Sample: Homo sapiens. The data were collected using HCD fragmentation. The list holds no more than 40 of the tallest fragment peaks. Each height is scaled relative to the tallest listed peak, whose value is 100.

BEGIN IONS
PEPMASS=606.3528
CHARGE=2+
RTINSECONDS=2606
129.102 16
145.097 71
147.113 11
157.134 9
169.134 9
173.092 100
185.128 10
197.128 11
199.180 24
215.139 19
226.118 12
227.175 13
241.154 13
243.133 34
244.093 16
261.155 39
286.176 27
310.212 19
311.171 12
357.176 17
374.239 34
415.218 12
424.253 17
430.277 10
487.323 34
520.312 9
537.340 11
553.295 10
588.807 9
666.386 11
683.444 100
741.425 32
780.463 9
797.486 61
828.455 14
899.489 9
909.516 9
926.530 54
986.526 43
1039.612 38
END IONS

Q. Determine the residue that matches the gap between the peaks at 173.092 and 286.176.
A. gap=113.084; residue=leucine or isoleucine (L/I); residue mass=113.084

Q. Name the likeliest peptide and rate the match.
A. TALENPVLLNK
Match probability: 99%

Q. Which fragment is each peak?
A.
ion	m/z
y1+	147.113
y2+	261.155
y3+	374.239
y4+	487.323
y6+	683.444
y7+	797.486
y8+	926.530
y9+	1039.612
y9++	520.312
b2+	173.092
b3+	286.176
b4+	415.218
y1-H2O+	129.102
y7-NH3+	780.463
a2+	145.097
AL-CO internal	157.134
PV-CO internal	169.134
AL internal	185.128
PV internal	197.128
LL-CO internal	199.180
LE-CO internal	215.139
LL internal	227.175
LE internal	243.133
EN internal	244.093
PVL internal	310.212
NPV internal	311.171
LEN internal	357.176
NPVL internal	424.253
PVLLN internal	537.340

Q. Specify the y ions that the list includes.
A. y1, y2, y3, y4, y6, y7, y8 and y9.